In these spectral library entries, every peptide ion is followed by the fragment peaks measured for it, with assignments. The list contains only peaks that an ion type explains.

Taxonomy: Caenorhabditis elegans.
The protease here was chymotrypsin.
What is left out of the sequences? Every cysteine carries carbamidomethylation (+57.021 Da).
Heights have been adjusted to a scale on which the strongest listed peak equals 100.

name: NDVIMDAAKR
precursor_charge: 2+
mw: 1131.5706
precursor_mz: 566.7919
Product m/z,intensity,annotation
175.119,22,y1
202.082,12,a2
230.077,63,b2
301.151,5,a3
329.146,52,b3
428.262,75,y4-NH3
445.289,33,y4
560.315,26,y5
691.357,71,y6
787.414,7,y7-NH3
804.441,100,y7
903.508,20,y8
//
Confidence: high

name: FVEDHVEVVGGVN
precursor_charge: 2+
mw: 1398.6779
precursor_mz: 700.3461
Product m/z,intensity,annotation
129.102,22,internal VG-CO
133.060,96,y1
157.097,9,internal VG
214.118,33,y2-H2O
219.149,18,a2
232.129,21,y2
237.134,9,internal HV
247.144,11,b2
253.093,7,internal DH
272.124,5,y3-NH3
313.187,7,internal VVGG
329.145,5,y4-NH3
346.172,5,y4
352.161,5,internal DHV
366.176,9,internal HVE
382.136,11,internal EDH
465.246,7,internal HVEV
481.204,18,internal VEDH
600.278,33,a5
628.273,51,b5
727.341,57,b6
828.393,11,a7
838.372,7,b7-H2O
856.384,100,b7
927.458,14,a8
937.444,6,b8-H2O
955.452,85,b8
1054.522,19,b9
1111.544,8,b10
1140.567,9,a11
1168.562,32,b11
//
Confidence: high

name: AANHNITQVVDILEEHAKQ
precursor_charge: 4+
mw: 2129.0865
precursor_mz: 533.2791
Product m/z,intensity,annotation
275.172,19,y2
314.171,18,internal VVD
328.187,13,internal VDI
338.146,20,internal EHA
346.210,26,y3
366.152,17,internal NHN
394.182,14,b4
396.152,26,internal EEH
483.268,28,y4
508.228,72,b5
541.779,21,y9²⁺
593.313,100,a6
595.282,23,y5-NH3
612.308,17,y5
621.311,58,b6
704.348,47,b7-H2O
722.359,26,b7
741.352,40,y6
832.405,18,b8-H2O
850.416,38,b8
854.439,67,y7
949.483,18,b9
967.529,30,y8
1082.550,42,y9
//
Confidence: high

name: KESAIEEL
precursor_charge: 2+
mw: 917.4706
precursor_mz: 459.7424
Product m/z,intensity,annotation
102.055,44,imm. E
132.102,99,y1
230.150,48,a2
240.134,29,b2-H2O
243.134,100,y2-H2O
258.145,23,b2
288.119,9,internal ESA
372.177,8,y3-H2O
401.203,11,internal ESAI
416.214,28,b4
501.304,27,a5
511.288,10,b5-H2O
529.299,40,b5
630.347,9,a6
640.331,8,b6-H2O
658.341,28,b6
787.382,9,b7
//
Confidence: high